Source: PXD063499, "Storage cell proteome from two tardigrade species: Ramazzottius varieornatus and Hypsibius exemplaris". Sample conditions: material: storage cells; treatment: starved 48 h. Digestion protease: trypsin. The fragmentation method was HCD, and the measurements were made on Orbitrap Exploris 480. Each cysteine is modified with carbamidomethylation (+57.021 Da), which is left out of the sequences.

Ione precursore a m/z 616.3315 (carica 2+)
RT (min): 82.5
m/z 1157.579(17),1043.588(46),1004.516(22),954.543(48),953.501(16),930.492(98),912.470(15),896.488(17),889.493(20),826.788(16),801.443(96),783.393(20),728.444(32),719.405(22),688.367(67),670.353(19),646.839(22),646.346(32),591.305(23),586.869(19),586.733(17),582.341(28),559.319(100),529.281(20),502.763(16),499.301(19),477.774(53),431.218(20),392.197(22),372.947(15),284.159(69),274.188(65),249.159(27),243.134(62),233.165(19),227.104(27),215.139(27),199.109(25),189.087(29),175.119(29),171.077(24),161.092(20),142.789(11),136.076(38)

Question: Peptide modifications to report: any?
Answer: No, none.

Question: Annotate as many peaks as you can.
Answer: 161.092 a2; 171.077 b2-H2O; 175.119 y1; 189.087 b2; 215.139 int(TL); 243.134 int(LE); 274.188 y2; 284.159 b3-H2O; 431.218 b4; 559.319 y5; 670.353 y6-H2O; 688.367 y6; 801.443 y7; 912.470 y8-H2O; 930.492 y8; 1043.588 y9

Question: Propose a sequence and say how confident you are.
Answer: {"STLELEGLDVR": "99%"}

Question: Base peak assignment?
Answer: m/z 559.319 is y5: the last 5 residues (GLDVR), charge 1+.

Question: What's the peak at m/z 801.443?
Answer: Peak m/z 801.443 -> y7: the last 7 residues (LEGLDVR), charge 1+.

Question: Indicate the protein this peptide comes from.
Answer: leucine--tRNA ligase (BV898_00932, A0A1W0XCM0, Hypsibius exemplaris), residues 1044 to 1054.

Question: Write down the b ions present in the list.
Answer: b2 and b4.